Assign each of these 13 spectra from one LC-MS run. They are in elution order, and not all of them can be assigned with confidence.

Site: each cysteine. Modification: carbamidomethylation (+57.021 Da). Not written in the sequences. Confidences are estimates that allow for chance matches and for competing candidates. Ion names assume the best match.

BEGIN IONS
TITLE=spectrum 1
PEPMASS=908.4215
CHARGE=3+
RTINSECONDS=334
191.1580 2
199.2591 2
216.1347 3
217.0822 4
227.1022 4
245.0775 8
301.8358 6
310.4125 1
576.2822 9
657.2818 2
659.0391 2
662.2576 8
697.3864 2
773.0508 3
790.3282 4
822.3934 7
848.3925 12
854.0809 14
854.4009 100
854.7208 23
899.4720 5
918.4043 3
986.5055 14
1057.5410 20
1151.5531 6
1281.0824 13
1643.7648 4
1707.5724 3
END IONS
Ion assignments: none
Likeliest peptide: no peptide assigned
Neutral mass: 2722.243 Da

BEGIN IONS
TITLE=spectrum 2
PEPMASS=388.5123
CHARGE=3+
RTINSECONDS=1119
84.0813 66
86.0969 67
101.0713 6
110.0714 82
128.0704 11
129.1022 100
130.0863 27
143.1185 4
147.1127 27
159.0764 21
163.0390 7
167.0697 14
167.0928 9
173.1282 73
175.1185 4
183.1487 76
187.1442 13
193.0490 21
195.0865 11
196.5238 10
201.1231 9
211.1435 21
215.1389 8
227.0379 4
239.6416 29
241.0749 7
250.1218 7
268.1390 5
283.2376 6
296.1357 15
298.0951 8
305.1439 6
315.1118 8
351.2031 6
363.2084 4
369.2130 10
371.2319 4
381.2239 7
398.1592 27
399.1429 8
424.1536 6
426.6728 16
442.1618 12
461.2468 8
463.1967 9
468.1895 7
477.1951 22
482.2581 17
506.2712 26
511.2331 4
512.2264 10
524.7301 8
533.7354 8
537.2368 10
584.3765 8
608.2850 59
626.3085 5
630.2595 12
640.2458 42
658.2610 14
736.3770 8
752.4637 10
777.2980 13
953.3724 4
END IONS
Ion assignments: none
Likeliest peptide: no confident match
Neutral mass: 1162.515 Da

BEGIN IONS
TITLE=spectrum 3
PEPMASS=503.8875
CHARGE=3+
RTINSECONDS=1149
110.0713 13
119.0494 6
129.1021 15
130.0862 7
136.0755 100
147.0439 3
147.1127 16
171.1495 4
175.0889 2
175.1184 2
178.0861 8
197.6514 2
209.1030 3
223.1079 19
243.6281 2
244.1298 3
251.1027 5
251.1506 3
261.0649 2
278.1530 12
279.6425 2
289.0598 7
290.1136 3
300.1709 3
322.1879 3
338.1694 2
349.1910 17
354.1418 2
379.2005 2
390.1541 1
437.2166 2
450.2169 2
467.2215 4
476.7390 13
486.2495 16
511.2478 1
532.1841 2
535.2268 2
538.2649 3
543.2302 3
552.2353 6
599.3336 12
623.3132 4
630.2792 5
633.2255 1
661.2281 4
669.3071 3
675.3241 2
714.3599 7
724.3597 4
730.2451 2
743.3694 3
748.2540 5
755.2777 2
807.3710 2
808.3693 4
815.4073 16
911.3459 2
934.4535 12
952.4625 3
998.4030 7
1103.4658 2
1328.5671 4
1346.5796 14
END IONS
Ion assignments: none
Likeliest peptide: not identified
Neutral mass: 1508.641 Da

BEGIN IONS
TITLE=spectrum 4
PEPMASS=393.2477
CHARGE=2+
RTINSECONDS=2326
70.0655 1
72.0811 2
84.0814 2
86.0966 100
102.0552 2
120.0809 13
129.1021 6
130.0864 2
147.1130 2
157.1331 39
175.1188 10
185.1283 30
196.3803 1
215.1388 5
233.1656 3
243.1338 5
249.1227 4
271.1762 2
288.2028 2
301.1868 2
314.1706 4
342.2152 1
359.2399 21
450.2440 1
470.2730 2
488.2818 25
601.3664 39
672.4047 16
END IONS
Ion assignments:
* 86.0966 = Imm-L/I
* 102.0552 = Imm-E
* 157.1331 = a2
* 175.1188 = y1
* 185.1283 = b2
* 215.1388 = int LE-28
* 243.1338 = int LE
* 271.1762 = y2-17
* 288.2028 = y2
* 301.1868 = y5^2
* 314.1706 = int ALE
* 342.2152 = y3-17
* 359.2399 = y3
* 470.2730 = y4-18
* 488.2818 = y4
* 601.3664 = y5
* 672.4047 = y6
Likeliest peptide: LALEALR
P(correct): 0.95
Theoretical neutral mass: 784.4807 Da | Matched intensity: 89% | Backbone bonds with an ion: 6 of 6 | Organism: Sordaria macrospora | Neutral mass: 784.481 Da | Residues whose order the peaks leave open: none

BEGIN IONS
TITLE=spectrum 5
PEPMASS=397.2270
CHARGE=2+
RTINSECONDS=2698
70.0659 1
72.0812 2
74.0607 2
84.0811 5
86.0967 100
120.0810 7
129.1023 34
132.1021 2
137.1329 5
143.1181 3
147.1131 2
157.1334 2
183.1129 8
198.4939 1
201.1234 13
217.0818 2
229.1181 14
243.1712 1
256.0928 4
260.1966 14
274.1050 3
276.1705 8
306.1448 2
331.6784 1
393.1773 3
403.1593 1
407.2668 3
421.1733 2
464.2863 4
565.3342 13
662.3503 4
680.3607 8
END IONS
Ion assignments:
* 84.0811 = Imm-K-17
* 86.0967 = Imm-L/I
* 129.1023 = y1-18
* 147.1131 = y1
* 201.1234 = a2
* 229.1181 = b2
* 243.1712 = y2-17
* 260.1966 = y2
* 306.1448 = int AAY
* 331.6784 = y6-18^2
* 421.1733 = int DAAY
* 565.3342 = y5
* 662.3503 = y6-18
* 680.3607 = y6
Likeliest peptide: LDAAYLK
P(correct): 0.70
Close rivals: other, 0.30
Neutral mass: 792.439 Da

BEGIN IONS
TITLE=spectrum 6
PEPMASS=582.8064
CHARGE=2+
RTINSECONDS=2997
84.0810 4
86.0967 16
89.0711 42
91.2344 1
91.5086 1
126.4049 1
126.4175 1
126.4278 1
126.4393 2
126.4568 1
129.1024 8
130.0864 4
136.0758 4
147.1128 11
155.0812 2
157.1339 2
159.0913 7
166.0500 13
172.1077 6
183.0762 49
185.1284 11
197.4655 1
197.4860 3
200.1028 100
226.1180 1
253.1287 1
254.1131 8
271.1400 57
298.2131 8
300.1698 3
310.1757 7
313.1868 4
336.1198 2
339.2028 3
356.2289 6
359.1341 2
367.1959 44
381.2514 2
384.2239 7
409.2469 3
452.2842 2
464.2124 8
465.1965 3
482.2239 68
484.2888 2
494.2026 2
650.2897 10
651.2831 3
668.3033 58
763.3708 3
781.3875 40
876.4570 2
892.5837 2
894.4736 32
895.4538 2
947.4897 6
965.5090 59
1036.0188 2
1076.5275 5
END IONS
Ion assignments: none
Likeliest peptide: no peptide assigned
Neutral mass: 1163.598 Da

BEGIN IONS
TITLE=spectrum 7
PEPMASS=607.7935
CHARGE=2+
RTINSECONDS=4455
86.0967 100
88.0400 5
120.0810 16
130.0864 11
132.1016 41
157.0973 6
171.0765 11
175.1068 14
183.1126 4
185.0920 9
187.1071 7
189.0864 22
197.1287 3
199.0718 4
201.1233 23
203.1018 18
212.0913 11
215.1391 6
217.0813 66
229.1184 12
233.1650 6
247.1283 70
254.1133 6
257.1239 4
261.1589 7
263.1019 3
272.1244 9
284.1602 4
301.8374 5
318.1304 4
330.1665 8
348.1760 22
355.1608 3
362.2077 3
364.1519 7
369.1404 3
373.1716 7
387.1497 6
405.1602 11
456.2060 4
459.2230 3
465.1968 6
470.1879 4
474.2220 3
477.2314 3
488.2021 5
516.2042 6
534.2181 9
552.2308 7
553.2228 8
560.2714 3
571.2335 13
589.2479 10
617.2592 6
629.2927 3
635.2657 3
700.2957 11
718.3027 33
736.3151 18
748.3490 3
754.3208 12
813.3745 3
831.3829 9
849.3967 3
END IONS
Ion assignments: none
Likeliest peptide: no reliable match
Neutral mass: 1213.572 Da

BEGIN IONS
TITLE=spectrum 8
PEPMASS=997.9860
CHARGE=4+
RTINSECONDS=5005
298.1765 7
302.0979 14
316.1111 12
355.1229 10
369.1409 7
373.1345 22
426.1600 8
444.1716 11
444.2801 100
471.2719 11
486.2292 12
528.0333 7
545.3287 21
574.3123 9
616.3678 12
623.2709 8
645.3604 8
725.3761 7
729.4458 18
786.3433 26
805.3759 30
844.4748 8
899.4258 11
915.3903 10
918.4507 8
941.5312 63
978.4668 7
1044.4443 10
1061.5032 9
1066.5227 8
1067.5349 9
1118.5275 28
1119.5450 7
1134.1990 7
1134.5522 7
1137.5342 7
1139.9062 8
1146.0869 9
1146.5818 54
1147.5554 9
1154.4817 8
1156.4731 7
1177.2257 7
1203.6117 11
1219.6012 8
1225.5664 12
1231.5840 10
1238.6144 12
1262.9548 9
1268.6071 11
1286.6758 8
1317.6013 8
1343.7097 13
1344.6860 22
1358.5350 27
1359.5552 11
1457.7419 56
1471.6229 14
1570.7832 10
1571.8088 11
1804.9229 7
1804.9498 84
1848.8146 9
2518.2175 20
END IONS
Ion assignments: none
Likeliest peptide: unidentified
Neutral mass: 3987.915 Da

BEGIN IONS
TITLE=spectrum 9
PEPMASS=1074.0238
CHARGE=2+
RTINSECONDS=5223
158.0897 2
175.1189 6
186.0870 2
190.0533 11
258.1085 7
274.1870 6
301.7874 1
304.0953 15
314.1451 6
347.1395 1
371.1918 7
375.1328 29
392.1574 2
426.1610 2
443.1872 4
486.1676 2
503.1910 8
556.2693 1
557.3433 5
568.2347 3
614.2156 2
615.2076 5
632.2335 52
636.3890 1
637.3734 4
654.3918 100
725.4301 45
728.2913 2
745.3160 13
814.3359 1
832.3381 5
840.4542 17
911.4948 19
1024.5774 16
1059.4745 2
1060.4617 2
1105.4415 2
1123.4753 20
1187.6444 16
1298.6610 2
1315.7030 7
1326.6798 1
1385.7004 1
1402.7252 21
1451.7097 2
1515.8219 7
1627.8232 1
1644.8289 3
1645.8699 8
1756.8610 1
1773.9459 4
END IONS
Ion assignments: none
Likeliest peptide: no reliable match
Neutral mass: 2146.033 Da

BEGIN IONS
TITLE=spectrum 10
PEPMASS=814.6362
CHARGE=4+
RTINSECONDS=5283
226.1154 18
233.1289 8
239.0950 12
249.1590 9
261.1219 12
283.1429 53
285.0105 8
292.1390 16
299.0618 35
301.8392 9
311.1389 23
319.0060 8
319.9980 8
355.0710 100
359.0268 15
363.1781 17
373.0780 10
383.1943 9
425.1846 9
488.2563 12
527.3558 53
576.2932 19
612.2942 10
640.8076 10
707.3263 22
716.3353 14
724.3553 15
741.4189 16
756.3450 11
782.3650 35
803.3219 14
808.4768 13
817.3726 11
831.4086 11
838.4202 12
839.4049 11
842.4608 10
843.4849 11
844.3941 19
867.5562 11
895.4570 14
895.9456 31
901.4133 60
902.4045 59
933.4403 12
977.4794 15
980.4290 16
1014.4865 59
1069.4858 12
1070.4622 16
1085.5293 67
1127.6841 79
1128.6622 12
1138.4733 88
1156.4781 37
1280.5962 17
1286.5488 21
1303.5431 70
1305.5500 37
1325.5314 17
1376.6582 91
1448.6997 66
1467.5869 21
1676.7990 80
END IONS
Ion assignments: none
Likeliest peptide: no peptide assigned
Neutral mass: 3254.516 Da
Several fragments fit a peptide of similar m/z: FPAVDYFGDGSFYLLDAPGHAIGHMCGLAR (4+, m/z 814.38): y5 576.2932, y7 844.3941, y8 901.4133, y10 1085.5293, y13 1376.6582

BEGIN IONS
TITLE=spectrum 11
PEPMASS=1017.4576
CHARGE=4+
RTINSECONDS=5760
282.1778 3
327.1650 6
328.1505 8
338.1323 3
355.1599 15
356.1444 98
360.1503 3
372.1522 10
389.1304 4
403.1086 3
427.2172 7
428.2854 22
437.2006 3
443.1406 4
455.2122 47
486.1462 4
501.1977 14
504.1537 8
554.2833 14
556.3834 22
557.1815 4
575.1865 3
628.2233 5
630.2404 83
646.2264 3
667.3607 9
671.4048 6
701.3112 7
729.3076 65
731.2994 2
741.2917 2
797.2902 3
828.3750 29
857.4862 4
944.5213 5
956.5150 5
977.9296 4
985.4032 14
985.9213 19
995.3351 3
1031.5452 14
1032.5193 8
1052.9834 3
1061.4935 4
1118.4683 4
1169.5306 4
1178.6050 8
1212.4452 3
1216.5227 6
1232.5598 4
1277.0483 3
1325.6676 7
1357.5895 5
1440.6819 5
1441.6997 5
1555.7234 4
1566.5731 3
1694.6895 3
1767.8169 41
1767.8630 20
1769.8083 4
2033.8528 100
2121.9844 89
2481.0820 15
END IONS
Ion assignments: none
Likeliest peptide: unassigned
Neutral mass: 4065.801 Da

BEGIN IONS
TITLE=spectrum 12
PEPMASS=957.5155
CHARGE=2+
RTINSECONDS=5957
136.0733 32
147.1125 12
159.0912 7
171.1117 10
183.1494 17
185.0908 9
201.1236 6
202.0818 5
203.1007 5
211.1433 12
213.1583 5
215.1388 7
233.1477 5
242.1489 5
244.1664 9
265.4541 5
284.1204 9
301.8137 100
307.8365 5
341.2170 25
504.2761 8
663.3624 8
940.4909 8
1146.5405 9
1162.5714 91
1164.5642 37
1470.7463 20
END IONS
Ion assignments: none
Likeliest peptide: no confident match
Neutral mass: 1913.016 Da

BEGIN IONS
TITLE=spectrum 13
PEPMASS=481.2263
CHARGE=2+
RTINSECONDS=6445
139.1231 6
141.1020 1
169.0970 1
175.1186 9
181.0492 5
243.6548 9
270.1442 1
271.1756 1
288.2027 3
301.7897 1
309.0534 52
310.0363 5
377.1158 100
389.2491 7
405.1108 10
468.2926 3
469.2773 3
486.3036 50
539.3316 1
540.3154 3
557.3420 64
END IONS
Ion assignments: none
Likeliest peptide: no confident match
Neutral mass: 960.438 Da

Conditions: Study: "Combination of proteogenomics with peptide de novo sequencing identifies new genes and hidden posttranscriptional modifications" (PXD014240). Species: Sordaria macrospora. The protease used was trypsin.